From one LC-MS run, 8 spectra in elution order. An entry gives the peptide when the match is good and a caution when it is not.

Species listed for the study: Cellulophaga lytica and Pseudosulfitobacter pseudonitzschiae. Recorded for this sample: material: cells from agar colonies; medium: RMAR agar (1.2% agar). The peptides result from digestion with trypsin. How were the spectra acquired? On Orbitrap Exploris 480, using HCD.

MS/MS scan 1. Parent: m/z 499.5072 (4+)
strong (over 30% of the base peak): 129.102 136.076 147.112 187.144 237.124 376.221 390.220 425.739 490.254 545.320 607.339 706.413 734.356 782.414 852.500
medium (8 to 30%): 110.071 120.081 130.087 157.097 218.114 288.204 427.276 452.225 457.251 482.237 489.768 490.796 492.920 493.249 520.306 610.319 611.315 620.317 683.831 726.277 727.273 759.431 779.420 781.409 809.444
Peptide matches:
1) VGEPKNEDGTYVVSGSTKK, probability 90%
Modified residues: none
Organism: Cellulophaga lytica
Observed mass: 1994.000 Da
Annotation: a2+ 129.102, y1-NH3+ 130.087, imm(Y) 136.076, y1+ 147.112, b2+ 157.097, y5+ 520.306, y6+ 607.339, y7+ 706.413, y14-NH3++ 734.356

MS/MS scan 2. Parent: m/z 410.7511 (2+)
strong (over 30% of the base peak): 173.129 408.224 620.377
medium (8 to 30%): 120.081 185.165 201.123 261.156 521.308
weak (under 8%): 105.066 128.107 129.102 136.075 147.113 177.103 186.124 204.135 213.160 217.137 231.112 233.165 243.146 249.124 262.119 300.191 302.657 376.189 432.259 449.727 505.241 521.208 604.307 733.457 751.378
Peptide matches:
1) SIVIFGGK, probability 99%
Modified residues: none
Organism: Cellulophaga lytica
Observed mass: 819.488 Da
Annotation: imm(F) 120.081, y1-H2O+ 129.102, y1+ 147.113, a2+ 173.129, IV-CO internal 185.165, y2-H2O+ 186.124, b2+ 201.123, y2+ 204.135, IV internal 213.160, y3-H2O+ 243.146, y3+ 261.156, FGG internal 262.119, b3+ 300.191, y4+ 408.224, y5+ 521.308, y6+ 620.377, y7+ 733.457

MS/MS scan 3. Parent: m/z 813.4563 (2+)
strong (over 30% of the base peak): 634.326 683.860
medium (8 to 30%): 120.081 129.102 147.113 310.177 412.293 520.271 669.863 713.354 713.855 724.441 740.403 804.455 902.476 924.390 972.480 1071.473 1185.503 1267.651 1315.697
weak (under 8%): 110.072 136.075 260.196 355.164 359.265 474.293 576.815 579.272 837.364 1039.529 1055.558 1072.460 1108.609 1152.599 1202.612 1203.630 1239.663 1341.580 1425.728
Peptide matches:
1) RIVFAEADHLDVLK, probability 90%
Modified residues: none
Organism: Cellulophaga lytica
Observed mass: 1624.898 Da
Annotation: imm(H) 110.072, imm(F) 120.081, y1-H2O+ 129.102, y1+ 147.113, y2+ 260.196, y3+ 359.265, y4+ 474.293, b9++ 520.271, b10++ 576.815, b11++ 634.326, y12-H2O++ 669.863, b12++ 683.860, y6+ 724.441, b13++ 740.403, parent-H2O++ 804.455, b8+ 902.476, b9+ 1039.529, b11+ 1267.651

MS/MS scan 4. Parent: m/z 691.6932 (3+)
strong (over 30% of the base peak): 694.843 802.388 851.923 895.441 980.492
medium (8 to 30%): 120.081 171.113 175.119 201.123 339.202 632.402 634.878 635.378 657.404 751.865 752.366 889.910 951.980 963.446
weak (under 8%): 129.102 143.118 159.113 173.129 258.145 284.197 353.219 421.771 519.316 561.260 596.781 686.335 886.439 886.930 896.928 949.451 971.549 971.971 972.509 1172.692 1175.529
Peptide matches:
1) IGLSVTNPVAGMEYFYRR, probability 99%
Modified residues: none
Organism: Cellulophaga lytica
Observed mass: 2072.058 Da
Annotation: imm(F) 120.081, a2+ 143.118, b2+ 171.113, LS-CO internal 173.129, y1+ 175.119, LS internal 201.123, GLS internal 258.145, b3+ 284.197, b4-H2O+ 353.219, y8++ 561.260, y9++ 596.781, y11-NH3++ 686.335, y11++ 694.843, y12++ 751.865, y12++ isotope 752.366, y13++ 802.388, y14++ 851.923, y15-H2O++ 886.439, y15-NH3++ 886.930, y15++ 895.441, y16++ 951.980, y17-NH3++ 971.971, y17++ 980.492, y9-NH3+ 1175.529

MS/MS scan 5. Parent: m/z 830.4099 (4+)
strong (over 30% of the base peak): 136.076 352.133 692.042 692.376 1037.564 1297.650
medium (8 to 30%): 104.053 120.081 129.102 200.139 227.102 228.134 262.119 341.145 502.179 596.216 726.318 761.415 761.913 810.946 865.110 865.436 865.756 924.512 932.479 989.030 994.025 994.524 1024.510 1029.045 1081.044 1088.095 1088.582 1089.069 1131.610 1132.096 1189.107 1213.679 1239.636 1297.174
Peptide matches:
1) MGYFNIDTDSTPENLVFNKTVGLRDSWAK, probability 90%
Modified residues: none
Organism: Cellulophaga lytica
Observed mass: 3317.610 Da
Annotation: imm(M) 104.053, imm(F) 120.081, y1-H2O+ 129.102, imm(Y) 136.076, y2-H2O+ 200.139, PE internal 227.102, NI internal 228.134, FN internal 262.119, PEN internal 341.145, b3+ 352.133, b5-NH3+ 596.216, y18+++ 692.042, y18+++ isotope 692.376, b6+ 726.318, y13++ 761.415, y13++ isotope 761.913, y14++ 810.946, y23+++ 865.110, y16++ 924.512, y8+ 932.479, y17++ 989.030, y18-NH3++ 1029.045, y18++ 1037.564, y19++ 1088.095, y20++ 1131.610, y21++ 1189.107, y22++ 1239.636

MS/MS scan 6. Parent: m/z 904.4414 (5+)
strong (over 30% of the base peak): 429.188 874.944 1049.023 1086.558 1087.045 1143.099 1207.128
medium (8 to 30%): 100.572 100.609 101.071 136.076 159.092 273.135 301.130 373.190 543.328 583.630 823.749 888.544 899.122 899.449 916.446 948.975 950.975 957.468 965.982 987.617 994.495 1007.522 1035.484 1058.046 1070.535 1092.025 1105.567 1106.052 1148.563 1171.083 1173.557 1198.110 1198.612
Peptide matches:
1) QGQLHHLTYASHPFDVVGWDGYNFPYAFSIHNFEPITGR, probability 60%
2) none of these, probability 40%
Observed mass: 4517.171 Da
Annotation: a1+ 101.071, imm(Y) 136.076, imm(W) 159.092, y5+ 543.328, y15+++ 583.630, y15++ 874.944, b16++ 916.446, b17-NH3++ 957.468, b17++ 965.982, b18++ 994.495, y9+ 1070.535, b21++ 1173.557

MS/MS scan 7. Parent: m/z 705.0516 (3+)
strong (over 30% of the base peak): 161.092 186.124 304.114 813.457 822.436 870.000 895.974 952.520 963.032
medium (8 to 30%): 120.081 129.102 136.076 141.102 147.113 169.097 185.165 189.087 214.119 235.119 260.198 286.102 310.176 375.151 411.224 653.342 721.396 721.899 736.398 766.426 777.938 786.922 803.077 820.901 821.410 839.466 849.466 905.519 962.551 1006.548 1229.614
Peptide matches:
1) TSDAIALALRFDAPIFTYK, probability 99%
Modified residues: none
Organism: Cellulophaga lytica
Observed mass: 2112.133 Da
Annotation: imm(F) 120.081, y1-H2O+ 129.102, imm(Y) 136.076, AP-CO internal 141.102, y1+ 147.113, a2+ 161.092, AP internal 169.097, b2+ 189.087, b3-H2O+ 286.102, b3+ 304.114, y2+ 310.176, b4+ 375.151, y3+ 411.224, y12++ 721.396, y12++ isotope 721.899, y13++ 777.938, y14++ 813.457, y7-NH3+ 822.436, y7+ 839.466, y15++ 870.000, y16++ 905.519, y17++ 963.032, y18++ 1006.548

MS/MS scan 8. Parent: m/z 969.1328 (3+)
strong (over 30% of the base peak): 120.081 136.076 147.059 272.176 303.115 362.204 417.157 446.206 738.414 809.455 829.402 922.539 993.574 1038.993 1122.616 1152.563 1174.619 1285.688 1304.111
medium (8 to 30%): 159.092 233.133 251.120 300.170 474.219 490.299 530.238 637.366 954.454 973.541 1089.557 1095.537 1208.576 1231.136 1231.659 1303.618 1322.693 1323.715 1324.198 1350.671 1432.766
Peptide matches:
1) WIC[+71.0371]QNIGIDEDDFYEAIATFKGASK, probability 90%
Organism: Cellulophaga lytica
Observed mass: 2904.377 Da
Annotation: imm(F) 120.081, imm(Y) 136.076, imm(W) 159.092, a2+ 272.176, b2+ 300.170, C[+71.0371]Q internal 303.115, y4+ 362.204, C[+71.0371]QN internal 417.157, b3+ 474.219, y5+ 490.299, IC[+71.0371]QN internal 530.238, y6+ 637.366, y7+ 738.414, y8+ 809.455, b6+ 829.402, y9+ 922.539, y10+ 993.574, y19++ 1038.993, y20++ 1095.537, y11+ 1122.616, y21++ 1152.563, y12+ 1285.688, y23++ 1303.618, y23++ isotope 1304.111, y13+ 1432.766